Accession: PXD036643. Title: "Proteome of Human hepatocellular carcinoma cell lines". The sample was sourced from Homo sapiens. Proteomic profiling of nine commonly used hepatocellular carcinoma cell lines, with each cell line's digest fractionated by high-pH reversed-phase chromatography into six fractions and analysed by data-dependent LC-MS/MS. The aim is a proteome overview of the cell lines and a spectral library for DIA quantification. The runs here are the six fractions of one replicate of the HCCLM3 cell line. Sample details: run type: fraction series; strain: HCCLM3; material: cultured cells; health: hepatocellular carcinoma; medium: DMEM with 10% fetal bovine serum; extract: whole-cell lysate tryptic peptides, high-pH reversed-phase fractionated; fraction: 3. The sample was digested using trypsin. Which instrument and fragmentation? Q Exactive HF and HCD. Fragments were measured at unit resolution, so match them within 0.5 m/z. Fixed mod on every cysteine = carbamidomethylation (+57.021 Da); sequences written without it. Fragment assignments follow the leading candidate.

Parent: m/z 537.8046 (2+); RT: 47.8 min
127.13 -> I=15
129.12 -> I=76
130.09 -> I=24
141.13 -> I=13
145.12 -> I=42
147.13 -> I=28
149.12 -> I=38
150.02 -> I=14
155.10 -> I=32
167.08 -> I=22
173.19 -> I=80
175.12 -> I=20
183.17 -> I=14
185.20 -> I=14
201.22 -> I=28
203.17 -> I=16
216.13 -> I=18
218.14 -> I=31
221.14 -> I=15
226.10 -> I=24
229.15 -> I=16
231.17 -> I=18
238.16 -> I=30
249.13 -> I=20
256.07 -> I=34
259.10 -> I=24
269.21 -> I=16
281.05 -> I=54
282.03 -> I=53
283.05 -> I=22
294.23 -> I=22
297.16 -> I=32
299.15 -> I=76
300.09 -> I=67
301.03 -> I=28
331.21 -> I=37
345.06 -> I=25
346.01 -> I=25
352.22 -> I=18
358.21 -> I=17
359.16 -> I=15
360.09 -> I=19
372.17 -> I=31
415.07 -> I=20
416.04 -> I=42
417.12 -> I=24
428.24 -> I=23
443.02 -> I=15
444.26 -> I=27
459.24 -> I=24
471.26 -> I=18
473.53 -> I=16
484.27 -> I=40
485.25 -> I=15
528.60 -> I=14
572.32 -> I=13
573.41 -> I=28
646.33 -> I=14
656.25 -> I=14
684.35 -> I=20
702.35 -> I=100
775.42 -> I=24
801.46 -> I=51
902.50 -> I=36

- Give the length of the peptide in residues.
  A total of 10 residues.

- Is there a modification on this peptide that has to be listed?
  No, there is none to report.

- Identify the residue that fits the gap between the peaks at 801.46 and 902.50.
  Delta = 101.04; match: threonine (T) (residue mass 101.05).

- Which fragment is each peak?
  147.13 → y1 +K
218.14 → y2 +A
331.21 → y3 +L
444.26 → y4 +I
573.41 → y5 +E
702.35 → y6 +E
801.46 → y7 +V
902.50 → y8 +T
173.19 → b2 +AT
129.12 → y1-H2O
684.35 → y6-H2O
155.10 → b2-H2O
256.07 → b3-H2O
484.27 → b5-H2O
145.12 → a2
485.25 → b5-H2O iso1

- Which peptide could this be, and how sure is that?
  ATTVEEILAK (prob. 0.99)

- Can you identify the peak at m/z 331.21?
  At m/z 331.21: y3, corresponding to the last 3 residues (LAK), charge 1+.

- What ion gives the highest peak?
  m/z 702.35 corresponds to y6, i.e. the last 6 residues (EEILAK), charge 1+.

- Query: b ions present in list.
  b2.

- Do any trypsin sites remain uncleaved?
  Missed sites: 0.